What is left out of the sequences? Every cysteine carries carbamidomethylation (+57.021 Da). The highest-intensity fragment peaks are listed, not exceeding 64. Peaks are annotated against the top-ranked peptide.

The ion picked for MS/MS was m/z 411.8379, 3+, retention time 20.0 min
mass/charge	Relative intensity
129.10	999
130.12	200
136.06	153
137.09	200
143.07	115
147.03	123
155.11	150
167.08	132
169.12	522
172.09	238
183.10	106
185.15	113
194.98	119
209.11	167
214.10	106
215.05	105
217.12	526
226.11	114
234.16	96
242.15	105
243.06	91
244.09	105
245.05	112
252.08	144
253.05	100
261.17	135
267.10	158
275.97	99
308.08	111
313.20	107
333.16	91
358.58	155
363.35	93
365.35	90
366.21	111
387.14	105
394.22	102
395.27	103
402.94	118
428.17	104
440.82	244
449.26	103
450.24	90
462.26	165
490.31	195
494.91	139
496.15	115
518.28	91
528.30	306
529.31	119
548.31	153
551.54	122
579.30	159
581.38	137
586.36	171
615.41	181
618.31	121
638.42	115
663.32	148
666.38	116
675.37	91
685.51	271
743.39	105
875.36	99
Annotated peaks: [(185.15, "y1"), (579.30, "y4"), (358.58, "y5++"), (518.28, "b4")]
Likeliest peptide: LECDHCSFR[Label:13C(6)15N(4)]
Confidence in the match: 75%
Close rivals: another sequence or form (25%)
Precursor neutral mass: 1232.492 Da

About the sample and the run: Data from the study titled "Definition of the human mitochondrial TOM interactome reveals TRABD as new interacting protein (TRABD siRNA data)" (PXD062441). Origin (species): Homo sapiens. Experimental condition: strain: HEK293 Flp-In T-REx; material: whole cell lysate; medium: SILAC DMEM high glucose with 10% dialyzed FBS; time: 72 h after siRNA transfection; silac mix: TRABD siRNA versus non-targeting siRNA. The proteins had been digested by trypsin. MS instrument: Orbitrap Ascend | fragmentation: HCD. Fragment m/z values are accurate only to about 0.5.